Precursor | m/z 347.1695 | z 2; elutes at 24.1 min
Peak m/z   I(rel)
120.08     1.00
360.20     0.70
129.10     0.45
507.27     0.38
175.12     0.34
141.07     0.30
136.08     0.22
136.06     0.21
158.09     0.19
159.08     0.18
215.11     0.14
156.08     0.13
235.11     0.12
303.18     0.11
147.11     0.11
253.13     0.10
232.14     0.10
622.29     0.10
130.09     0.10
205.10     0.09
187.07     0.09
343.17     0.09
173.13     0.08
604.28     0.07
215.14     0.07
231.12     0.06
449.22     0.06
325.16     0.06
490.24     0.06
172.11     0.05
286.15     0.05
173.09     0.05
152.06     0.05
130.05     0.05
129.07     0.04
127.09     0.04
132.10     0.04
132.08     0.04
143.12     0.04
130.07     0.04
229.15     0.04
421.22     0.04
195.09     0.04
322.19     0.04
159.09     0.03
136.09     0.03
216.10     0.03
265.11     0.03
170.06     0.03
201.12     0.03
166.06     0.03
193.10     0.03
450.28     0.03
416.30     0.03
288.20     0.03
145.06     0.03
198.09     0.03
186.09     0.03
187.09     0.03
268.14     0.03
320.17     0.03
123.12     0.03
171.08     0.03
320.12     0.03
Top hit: ADFGAGR
Estimated confidence: near certain
Matched intensity: 55%
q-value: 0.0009
Observed mass: 692.324 Da
Specificity: one end was not made by the enzyme
Stretches of unproven order: none
Annotated peaks: immonium F = 120.08; y4+ = 360.20; y5+ = 507.27; y1+ = 175.12; y1-NH3+ = 158.09; a2+ = 159.08; y2-NH3+ = 215.11; y3+ = 303.18; y2+ = 232.14; y6+ = 622.29; int. FG = 205.10; b2+ = 187.07; y4-NH3+ = 343.17; y6-H2O+ = 604.28; y5-NH3+ = 490.24; y3-NH3+ = 286.15; int. GA = 129.07; int. GAG = 186.09; int. DFG = 320.12

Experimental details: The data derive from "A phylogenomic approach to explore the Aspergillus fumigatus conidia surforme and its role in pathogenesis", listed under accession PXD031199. The sample: material: conidial surface peptides (trypsin shaving); medium: potato dextrose agar. Digested with trypsin. The mass spectrometer was Q Exactive HF.